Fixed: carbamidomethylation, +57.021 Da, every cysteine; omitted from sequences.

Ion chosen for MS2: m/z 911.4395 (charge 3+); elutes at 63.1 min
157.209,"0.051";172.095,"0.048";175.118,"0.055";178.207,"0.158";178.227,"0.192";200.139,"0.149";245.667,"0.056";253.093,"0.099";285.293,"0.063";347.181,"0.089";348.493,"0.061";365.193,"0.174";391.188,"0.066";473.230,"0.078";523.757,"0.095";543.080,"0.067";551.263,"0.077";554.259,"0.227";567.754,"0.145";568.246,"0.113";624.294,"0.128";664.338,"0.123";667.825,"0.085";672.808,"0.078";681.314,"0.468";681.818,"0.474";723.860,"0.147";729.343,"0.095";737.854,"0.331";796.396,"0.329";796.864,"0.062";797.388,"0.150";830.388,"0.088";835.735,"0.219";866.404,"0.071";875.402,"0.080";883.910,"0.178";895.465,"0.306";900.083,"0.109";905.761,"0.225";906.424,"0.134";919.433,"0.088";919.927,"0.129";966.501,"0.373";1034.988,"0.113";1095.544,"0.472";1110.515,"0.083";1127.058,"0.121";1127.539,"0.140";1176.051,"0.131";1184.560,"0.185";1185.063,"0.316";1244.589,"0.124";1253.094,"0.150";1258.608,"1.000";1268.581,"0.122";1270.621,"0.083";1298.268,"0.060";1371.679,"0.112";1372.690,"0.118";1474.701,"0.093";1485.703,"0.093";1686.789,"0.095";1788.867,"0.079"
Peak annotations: y(1) 175.12, y(3) 391.19, y(4) 554.26, y(5) 796.40, y(6) 895.47, y(7) 966.50, y(8) 1095.54, y(9) 1258.61, y(10) 1371.68, y(13) 1686.79, y(17)++ 1034.99, y(19)++ 1127.06, y(20)++ 1184.56, y(21)++ 1253.09, y(21)+++ 835.74, b(3) 365.19, b(5) 551.26, b(6) 664.34, b(9)++ 473.23, b(10)++ 523.76, b(12)++ 624.29, b(13)++ 681.31, b(14) 1474.70, b(14)++ 737.85, b(16)++ 883.91, b(17)++ 919.43, y(20)-NH3++ 1176.05, y(21)-NH3++ 1244.59, b(3)-H2O 347.18, b(13)-NH3++ 672.81, b(14)-NH3++ 729.34, b(16)-NH3++ 875.40, a(2) 200.14, precursor-NH3+++ 905.76, int HD 253.09, b(13)++ isotope 681.82, b(17)++ isotope 919.93, y(20)++ isotope 1185.06, y(10) isotope 1372.69
ID: NLHDALSGHTSNNIYEAVK[GG]YSER
Estimated probability: 99%
Other possibilities: none found
Modified residues: a diglycine remnant of ubiquitin on K19 | Precursor mass error: +0.6 ppm | Source protein: Elongator complex protein 3 (ELP3, Q9H9T3) | Species: Homo sapiens | Order taken from the database: N1-L2, S7-H9, S11-N12, S21-E22

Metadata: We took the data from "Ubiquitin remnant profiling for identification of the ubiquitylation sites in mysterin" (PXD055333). Species of origin: Homo sapiens. Proteins were digested with trypsin. Measured on Orbitrap Fusion Lumos (HCD).